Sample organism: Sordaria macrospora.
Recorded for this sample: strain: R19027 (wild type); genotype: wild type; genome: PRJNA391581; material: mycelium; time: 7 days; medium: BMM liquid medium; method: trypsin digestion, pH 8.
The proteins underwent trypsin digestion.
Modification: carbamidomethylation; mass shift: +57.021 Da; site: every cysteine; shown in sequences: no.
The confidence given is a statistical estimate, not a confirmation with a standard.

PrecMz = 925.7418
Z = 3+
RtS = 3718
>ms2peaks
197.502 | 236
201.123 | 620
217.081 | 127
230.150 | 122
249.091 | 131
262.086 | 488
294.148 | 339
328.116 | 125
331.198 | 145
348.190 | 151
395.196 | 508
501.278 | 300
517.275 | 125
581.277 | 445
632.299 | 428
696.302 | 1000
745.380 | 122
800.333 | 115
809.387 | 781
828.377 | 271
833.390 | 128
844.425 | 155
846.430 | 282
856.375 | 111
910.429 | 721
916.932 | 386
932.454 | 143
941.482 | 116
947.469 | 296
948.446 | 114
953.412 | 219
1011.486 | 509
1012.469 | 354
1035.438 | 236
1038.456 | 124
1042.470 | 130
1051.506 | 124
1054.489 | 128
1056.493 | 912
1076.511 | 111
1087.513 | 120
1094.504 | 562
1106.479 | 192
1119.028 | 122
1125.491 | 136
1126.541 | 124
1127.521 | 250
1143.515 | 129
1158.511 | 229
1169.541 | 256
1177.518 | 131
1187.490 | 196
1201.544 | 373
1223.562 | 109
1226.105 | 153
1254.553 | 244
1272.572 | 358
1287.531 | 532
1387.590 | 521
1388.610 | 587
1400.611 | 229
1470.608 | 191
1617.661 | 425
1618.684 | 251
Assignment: TVFVEHDLDSEDTEM[Oxidation]TTIDWTM[Oxidation]K [99%]
Modifications: oxidation on M15 and oxidation on M22
Formula: C118H179N27O46S2
Precursor mass error: +3.5 ppm
Cleavages seen: 16 of 22
Organism: Sordaria macrospora
Residues whose order the peaks leave open: T1-V2, V4-D7, T13-E14, M22-K23
Annotation:
y2+ 294.148
y3+ 395.196
y4+ 581.277
y5+ 696.302
y6+ 809.387
y7+ 910.429
y8+ 1011.486
y9+ 1158.511
y11+ 1388.610
b2+ 201.123
b3+ 348.190
b7+ 828.377
b8+ 941.482
b9+ 1056.493
b10+ 1143.515
b11+ 1272.572
b12+ 1387.590
b14+ 1617.661
y2-CH4SO+ 230.150
y3-CH4SO+ 331.198
y4-CH4SO+ 517.275
y5-CH4SO+ 632.299
y7-CH4SO+ 846.430
y10-CH4SO+ 1223.562
b11-H2O+ 1254.553
b14-H2O++ 800.333
int SE 217.081
int M[Oxidation]T 249.091